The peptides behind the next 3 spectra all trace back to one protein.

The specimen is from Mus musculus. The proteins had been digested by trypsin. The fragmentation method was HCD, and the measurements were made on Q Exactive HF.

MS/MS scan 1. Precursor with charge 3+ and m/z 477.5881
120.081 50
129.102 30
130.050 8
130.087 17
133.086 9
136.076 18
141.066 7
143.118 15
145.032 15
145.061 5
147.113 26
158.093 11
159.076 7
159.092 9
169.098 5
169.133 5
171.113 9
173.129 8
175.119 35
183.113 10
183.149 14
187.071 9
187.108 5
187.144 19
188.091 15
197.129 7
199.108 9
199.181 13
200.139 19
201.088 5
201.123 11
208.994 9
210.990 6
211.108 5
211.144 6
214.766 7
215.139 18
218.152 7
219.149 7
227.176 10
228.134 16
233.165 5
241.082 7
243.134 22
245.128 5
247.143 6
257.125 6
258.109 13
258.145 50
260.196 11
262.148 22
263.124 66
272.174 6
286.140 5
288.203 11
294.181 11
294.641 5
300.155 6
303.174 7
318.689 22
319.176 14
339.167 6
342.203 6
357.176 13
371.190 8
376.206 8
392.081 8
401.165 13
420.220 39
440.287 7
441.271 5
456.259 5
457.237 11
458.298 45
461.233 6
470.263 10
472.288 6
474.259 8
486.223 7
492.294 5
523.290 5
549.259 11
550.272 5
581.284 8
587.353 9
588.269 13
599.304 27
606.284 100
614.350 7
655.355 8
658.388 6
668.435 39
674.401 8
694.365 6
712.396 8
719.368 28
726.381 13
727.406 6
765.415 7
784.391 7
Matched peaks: 175.119 -> y1 | 262.148 -> y2 | 319.176 -> y3 | 420.220 -> y4 | 549.259 -> y5 | 606.284 -> y6 | 719.368 -> y7 | 243.134 -> b2 | 342.203 -> b3 | 470.263 -> b4 | 599.304 -> b5 | 158.093 -> y1-NH3 | 245.128 -> y2-NH3 | 588.269 -> y6-H2O | 294.641 -> y6-H2O²⁺ | 215.139 -> a2 | 300.155 -> LGE internal | 339.167 -> EVQ-H2O internal | 357.176 -> EVQ internal | 371.190 -> QEL internal | 486.223 -> EVQE internal
Top candidate: IEVQELLGETGSR, probability 99%

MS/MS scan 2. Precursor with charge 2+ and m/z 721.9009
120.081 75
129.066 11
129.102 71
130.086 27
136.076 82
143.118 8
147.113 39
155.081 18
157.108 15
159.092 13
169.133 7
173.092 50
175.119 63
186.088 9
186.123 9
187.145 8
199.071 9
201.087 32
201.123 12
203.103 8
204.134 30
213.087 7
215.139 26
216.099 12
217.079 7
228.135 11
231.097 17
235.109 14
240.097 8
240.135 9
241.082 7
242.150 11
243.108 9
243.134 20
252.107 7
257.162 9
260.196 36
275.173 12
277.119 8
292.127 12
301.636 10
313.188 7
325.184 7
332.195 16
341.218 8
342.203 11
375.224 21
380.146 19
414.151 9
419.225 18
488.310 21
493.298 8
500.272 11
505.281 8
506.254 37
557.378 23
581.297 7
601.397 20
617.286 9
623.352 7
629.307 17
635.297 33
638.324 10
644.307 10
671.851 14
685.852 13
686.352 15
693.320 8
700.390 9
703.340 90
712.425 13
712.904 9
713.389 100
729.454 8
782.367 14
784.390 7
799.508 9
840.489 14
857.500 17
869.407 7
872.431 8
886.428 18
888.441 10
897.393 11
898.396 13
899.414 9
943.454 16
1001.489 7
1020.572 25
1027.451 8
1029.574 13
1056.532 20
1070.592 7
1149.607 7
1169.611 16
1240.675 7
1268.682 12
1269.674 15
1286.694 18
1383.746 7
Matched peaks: 175.119 -> y1 | 557.378 -> y5 | 799.508 -> y7 | 1286.694 -> y11 | 644.307 -> b5 | 886.428 -> b7 | 943.454 -> b8 | 1056.532 -> b9 | 1169.611 -> b10 | 1268.682 -> b11 | 157.108 -> y1-H2O | 257.162 -> y2-NH3 | 1269.674 -> y11-NH3 | 869.407 -> b7-NH3 | 712.904 -> prec-H2O²⁺ | 713.389 -> prec-NH3²⁺
Top candidate: RQETELEGLLVR, probability 99%
Likely also present: LEKEIETYHNLLEGGQEDFESSGAGK, 4+, precursor 720.85. Ions: 147.113 -> y1 | 204.134 -> y2 | 243.134 -> b2 | 275.173 -> y3 | 332.195 -> y4 | 419.225 -> y5 | 500.272 -> b4 | 506.254 -> y6 | 635.297 -> y7 | 782.367 -> y8 | 897.393 -> y9

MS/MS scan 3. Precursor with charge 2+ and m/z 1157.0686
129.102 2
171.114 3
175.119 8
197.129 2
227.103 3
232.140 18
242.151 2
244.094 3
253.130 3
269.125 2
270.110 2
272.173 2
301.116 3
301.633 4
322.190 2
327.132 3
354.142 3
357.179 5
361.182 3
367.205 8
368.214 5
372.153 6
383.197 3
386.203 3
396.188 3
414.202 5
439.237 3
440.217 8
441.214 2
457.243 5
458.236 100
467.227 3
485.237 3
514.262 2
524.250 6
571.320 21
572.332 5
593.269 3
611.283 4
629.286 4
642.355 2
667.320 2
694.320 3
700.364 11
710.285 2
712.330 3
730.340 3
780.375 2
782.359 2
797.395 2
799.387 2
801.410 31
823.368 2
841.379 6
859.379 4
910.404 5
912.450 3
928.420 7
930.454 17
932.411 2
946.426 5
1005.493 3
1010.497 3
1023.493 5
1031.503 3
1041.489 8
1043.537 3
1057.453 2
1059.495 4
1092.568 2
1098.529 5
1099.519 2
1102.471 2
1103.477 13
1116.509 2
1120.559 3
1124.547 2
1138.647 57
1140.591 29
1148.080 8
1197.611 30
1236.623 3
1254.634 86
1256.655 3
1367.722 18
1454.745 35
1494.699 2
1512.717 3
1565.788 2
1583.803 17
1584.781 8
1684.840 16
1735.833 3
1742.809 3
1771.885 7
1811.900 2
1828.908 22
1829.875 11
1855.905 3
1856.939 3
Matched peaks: 175.119 -> y1 | 232.140 -> y2 | 361.182 -> y3 | 458.236 -> y4 | 571.320 -> y5 | 700.364 -> y6 | 801.410 -> y7 | 930.454 -> y8 | 1043.537 -> y9 | 1140.591 -> y10 | 1197.611 -> y11 | 1254.634 -> y12 | 1367.722 -> y13 | 1454.745 -> y14 | 1583.803 -> y15 | 1684.840 -> y16 | 1771.885 -> y17 | 1828.908 -> y18 | 171.114 -> b2 | 242.151 -> b3 | 357.179 -> b4 | 414.202 -> b5 | 485.237 -> b6 | 629.286 -> b8 | 730.340 -> b9 | 859.379 -> b10 | 1059.495 -> b12 | 1116.509 -> b13 | 1512.717 -> b17 | 1742.809 -> b19 | 1855.905 -> b20 | 441.214 -> y4-NH3 | 912.450 -> y8-H2O | 1236.623 -> y12-H2O | 1565.788 -> y15-H2O | 396.188 -> b5-H2O | 467.227 -> b6-H2O | 524.250 -> b7-H2O | 611.283 -> b8-H2O | 712.330 -> b9-H2O | 841.379 -> b10-H2O | 1041.489 -> b12-H2O | 1494.699 -> b17-H2O | 386.203 -> a5 | 457.243 -> a6 | 1031.503 -> a12 | 227.103 -> PE internal | 244.094 -> GAD internal | 301.116 -> GADG internal
Top candidate: LGADGAGSTESLGGPLETELPEGR, probability 99%

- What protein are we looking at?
  Coiled-coil domain-containing protein 88B (Ccdc88b, Q4QRL3).

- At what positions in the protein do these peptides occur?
  IEVQELLGETGSR (619-631), RQETELEGLLVR (1092-1103), LGADGAGSTESLGGPLETELPEGR (1343-1366).

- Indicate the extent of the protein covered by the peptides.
  Coverage by residue: 49 of 1481 (3%).